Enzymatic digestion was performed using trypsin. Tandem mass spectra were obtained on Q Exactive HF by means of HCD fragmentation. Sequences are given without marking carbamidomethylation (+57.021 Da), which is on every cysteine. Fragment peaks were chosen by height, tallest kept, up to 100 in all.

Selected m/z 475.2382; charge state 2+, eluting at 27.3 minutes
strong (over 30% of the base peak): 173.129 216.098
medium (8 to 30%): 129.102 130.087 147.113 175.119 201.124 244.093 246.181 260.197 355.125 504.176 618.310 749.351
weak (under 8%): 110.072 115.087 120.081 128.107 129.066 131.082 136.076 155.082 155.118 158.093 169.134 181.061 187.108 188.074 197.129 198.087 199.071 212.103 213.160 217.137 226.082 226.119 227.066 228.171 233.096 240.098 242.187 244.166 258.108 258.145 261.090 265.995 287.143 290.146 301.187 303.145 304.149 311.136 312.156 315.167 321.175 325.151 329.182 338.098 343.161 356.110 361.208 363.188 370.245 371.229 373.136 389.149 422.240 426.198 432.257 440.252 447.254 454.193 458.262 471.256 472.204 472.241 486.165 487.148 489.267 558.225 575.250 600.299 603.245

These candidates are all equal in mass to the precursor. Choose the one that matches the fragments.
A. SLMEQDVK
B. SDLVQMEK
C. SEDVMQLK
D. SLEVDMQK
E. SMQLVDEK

A, which is SLMEQDVK.

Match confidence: 0.99
Peak assignments: y1 147.113, y2 246.181, y3 361.208, y4 489.267, y5 618.310, y6 749.351, b2 201.124, y1-H2O 129.102, y1-NH3 130.087, y2-H2O 228.171, y4-H2O 471.256, y4-NH3 472.241, y5-H2O 600.299, a2 173.129, int. QD-CO 216.098, int. ME-CO 233.096, int. EQ-H2O 240.098, int. QD 244.093, int. EQ 258.108, int. ME 261.090, int. QDV 343.161, int. EQD-H2O 355.125, int. EQD 373.136, int. MEQ 389.149, int. EQDV 472.204, int. MEQD 504.176